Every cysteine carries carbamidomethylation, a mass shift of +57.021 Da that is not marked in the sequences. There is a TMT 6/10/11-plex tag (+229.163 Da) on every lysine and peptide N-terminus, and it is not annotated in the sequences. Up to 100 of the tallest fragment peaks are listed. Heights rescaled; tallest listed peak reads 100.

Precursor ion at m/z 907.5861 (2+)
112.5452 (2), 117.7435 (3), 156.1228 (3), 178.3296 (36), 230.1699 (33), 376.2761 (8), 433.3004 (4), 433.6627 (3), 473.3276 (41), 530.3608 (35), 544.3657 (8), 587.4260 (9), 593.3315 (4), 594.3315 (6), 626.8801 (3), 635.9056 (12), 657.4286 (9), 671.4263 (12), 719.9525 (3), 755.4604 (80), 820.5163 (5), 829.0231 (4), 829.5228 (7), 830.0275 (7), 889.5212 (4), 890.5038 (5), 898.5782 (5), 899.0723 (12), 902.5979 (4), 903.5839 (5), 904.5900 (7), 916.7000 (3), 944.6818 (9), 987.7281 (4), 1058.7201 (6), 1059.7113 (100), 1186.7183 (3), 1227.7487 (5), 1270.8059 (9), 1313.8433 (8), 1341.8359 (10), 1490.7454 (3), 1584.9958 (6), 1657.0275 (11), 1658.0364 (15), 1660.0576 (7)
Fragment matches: 376.28 = y1 +K, 473.33 = y2 +P, 544.37 = y3 +A, 755.46 = y5 +PN, 1227.75 = y7 +KD, 587.43 = b1 +K, 944.68 = b2 +K, 1059.71 = b3 +D, 1270.81 = b5 +PN, 635.91 = b5++, 1341.84 = b6 +A, 671.43 = b6++, 719.95 = b7++ +P, 916.70 = a2, 1313.84 = a6, 898.58 = precursor-H2O++, 899.07 = precursor-NH3++, 230.17 = cleaved tag
Best candidate: KKDPNAPK
ID confidence: confident
Alternatives: -
Mods: only the fixed ones | Monoisotopic mass: 1813.1597 Da | Error: -1.1 ppm | Bond coverage: 6 of 7 | Observed mass: 1813.158 Da | Residues whose order the peaks leave open: P4-N5

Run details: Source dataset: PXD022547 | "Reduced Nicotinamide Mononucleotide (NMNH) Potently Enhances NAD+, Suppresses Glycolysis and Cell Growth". The analysed material came from Homo sapiens. Sample conditions: material: cultured cells. Cleavage enzyme: trypsin. Mass spectrometer: Orbitrap Fusion Lumos. Fragmentation method: HCD.